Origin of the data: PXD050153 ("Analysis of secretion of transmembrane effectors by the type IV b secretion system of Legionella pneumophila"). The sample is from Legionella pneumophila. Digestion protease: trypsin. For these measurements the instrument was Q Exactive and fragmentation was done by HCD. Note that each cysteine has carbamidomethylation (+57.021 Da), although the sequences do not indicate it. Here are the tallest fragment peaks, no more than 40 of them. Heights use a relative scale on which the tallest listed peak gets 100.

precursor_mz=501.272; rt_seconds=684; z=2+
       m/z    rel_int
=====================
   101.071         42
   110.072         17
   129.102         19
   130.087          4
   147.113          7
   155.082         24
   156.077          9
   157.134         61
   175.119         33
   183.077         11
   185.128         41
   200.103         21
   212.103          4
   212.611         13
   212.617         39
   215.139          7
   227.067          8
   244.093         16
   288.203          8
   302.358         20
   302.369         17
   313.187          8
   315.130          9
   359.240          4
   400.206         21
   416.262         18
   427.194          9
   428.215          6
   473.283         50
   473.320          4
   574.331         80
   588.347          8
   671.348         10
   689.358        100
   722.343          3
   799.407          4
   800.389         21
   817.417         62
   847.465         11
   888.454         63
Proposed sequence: IAQDTGGAIR
Confidence: confident
Could also be: n/a
Share of listed intensity explained: 74%
Bond coverage: 9 of 9
Cleavage: one end was not made by the enzyme
Order not fixed by the main ion series: none
Assigned peaks: 101.07 imm Q; 157.13 a2; 175.12 y1; 185.13 b2; 200.10 AQ internal; 244.09 QD internal; 288.20 y2; 313.19 b3; 315.13 AQD internal; 359.24 y3; 400.21 y8-H2O²⁺; 416.26 y4; 428.22 b4; 473.28 y5; 574.33 y6; 671.35 y7-H2O; 689.36 y7; 799.41 y8-H2O; 800.39 y8-NH3; 817.42 y8; 888.45 y9